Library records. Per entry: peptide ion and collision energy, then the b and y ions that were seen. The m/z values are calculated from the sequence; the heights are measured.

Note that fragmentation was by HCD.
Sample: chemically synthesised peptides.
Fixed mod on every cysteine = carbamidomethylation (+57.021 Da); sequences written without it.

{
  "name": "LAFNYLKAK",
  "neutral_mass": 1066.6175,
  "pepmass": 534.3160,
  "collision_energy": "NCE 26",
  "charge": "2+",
  "mz": [147.113, 185.128, 218.150, 332.197, 346.245, 368.721, 442.255, 446.240, 459.329, 477.774, 609.303, 622.392, 722.387, 736.435, 850.482, 883.504, 921.519, 954.541],
  "int": [110, 570, 130, 60, 130, 30, 980, 40, 170, 550, 60, 270, 40, 520, 20, 1000, 80, 320],
  "ion": ["y1", "b2", "y2", "b3", "y3", "y6 2+", "y7 2+", "b4", "y4", "y8 2+", "b5", "y5", "b6", "y6", "b7", "y7", "b8", "y8"]
}

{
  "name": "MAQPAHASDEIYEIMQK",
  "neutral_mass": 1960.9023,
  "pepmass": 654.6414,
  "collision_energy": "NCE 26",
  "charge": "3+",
  "mz": [136.075, 147.113, 203.085, 275.171, 331.143, 406.212, 519.296, 519.719, 576.261, 648.339, 657.793, 707.329, 732.345, 767.864, 794.361, 811.402, 816.390, 880.420, 908.406, 909.388, 915.938, 924.486, 1038.431, 1053.529, 1151.515, 1255.588, 1326.625],
  "int": [210, 60, 230, 90, 200, 320, 190, 130, 70, 290, 30, 20, 190, 30, 20, 740, 1000, 130, 20, 20, 450, 90, 370, 60, 160, 60, 50],
  "ion": ["imm. Y", "y1", "b2", "y2", "b3", "y3", "y4", "b10 2+", "b11 2+", "y5", "b12 2+", "b7", "y12 2+", "y13 2+", "b8", "y6", "y14 2+", "y15 2+", "b16 2+", "b9", "y16 2+", "y7", "b10", "y8", "b11", "y10", "y11"]
}

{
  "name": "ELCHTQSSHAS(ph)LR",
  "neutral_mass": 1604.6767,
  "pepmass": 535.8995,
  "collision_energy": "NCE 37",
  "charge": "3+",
  "mz": [175.119, 243.134, 288.203, 332.152, 375.668, 641.271],
  "int": [1000, 130, 780, 200, 80, 120],
  "ion": ["y1", "b2", "y2", "y5 2+", "y6 2+", "b5"]
}

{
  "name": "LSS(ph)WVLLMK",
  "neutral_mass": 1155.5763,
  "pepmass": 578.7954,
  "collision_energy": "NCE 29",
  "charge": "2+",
  "mz": [147.113, 201.123, 278.153, 368.122, 391.237, 504.321, 522.253, 603.390, 653.269, 789.469, 956.468, 1043.500],
  "int": [660, 610, 620, 130, 670, 900, 150, 710, 110, 1000, 720, 620],
  "ion": ["y1", "b2", "y2", "b3", "y3", "y4", "y8 2+", "y5", "b5", "y6", "y7", "y8"]
}